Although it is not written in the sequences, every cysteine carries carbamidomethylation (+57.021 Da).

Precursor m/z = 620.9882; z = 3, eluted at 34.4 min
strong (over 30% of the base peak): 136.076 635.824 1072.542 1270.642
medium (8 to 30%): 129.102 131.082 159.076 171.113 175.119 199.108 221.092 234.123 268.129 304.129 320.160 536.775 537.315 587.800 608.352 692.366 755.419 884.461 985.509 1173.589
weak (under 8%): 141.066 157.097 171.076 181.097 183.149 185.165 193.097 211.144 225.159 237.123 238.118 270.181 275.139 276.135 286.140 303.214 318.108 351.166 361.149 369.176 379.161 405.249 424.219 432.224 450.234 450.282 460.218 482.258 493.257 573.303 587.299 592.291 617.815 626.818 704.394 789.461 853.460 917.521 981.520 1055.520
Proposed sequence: GTYGVLPTSTEFASFKR
Est. probability: 99%
PTMs: none | Intensity explained: 87% | Cleavages seen: 14 of 16 | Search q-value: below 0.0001 | Source protein: Membrane protein (VSAL_II1088, B6EPX8) | Residues: 121-137 | Organism: Aliivibrio salmonicida | Neutral mass: 1859.943 Da | Order not fixed by the main ion series: G1-T2, Y3-G4
Matched peaks:
int(GV-CO)	129.102
a2	131.082
Imm-Y	136.076
b2-H2O	141.066
int(GV)	157.097
b2	159.076
int(PT-CO)	171.113
y1	175.119
int(PT-H2O)	181.097
int(LP-CO)	183.149
int(YG-CO)	193.097
int(PT)	199.108
int(LP)	211.144
int(YG)	221.092
int(PTS-H2O)	268.129
int(GVL)	270.181
int(PTS)	286.140
y2	303.214
b3-H2O	304.129
int(YGV)	320.160
a4	351.166
b4-H2O	361.149
b4	379.161
y3	450.282
b5-H2O	460.218
y8++	493.257
y9++	536.775
y4	537.315
b6-H2O	573.303
y10++	587.299
y10++ isotope	587.800
y5	608.352
y11-H2O++	626.818
y11++	635.824
y12++	692.366
y6	755.419
y7	884.461
y8	985.509
y9-NH3	1055.520
y9	1072.542
y10	1173.589
y11	1270.642

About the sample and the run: The origin of the sample is Aliivibrio salmonicida LFI1238. Sample conditions: strain: LFI1238; medium: minimal medium with 1% beta-chitin as sole carbon source; time: mid-exponential phase. Proteins were cut into peptides with trypsin. Instrument: Q Exactive, HCD.